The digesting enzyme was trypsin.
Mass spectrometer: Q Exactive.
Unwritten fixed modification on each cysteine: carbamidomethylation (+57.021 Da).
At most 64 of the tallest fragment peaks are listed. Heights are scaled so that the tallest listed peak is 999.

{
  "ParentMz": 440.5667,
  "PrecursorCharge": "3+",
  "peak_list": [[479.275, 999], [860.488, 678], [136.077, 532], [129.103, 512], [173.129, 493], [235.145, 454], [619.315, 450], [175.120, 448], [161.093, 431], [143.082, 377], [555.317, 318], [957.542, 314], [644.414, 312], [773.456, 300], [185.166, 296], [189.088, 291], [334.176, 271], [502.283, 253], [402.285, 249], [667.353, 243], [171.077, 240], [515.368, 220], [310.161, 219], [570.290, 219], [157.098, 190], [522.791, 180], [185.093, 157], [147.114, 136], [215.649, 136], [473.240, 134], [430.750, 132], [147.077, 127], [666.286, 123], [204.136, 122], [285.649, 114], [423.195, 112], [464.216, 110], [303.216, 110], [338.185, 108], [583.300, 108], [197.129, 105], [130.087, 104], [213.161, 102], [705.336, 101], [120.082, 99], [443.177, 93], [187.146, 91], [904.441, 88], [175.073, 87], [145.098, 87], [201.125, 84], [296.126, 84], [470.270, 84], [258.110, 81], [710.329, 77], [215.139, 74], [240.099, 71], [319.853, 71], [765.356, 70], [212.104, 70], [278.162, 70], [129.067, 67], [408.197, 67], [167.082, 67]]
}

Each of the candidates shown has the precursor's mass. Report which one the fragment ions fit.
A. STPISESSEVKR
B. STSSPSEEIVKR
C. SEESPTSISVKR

Choose B, STSSPSEEIVKR. Matched ions (b and y): 4 for A, 12 for B and 3 for C.

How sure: 0.99
Fragment assignments:
  479.275 y8^2
  860.488 y7
  175.120 y1
  161.093 a2
  957.542 y8
  644.414 y5
  773.456 y6
  189.088 b2
  402.285 y3
  171.077 b2-H2O
  515.368 y4
  522.791 y9^2
  430.750 y7^2
  303.216 y2
  443.177 int(PSEE)
  470.270 y8-H2O^2
  258.110 b3-H2O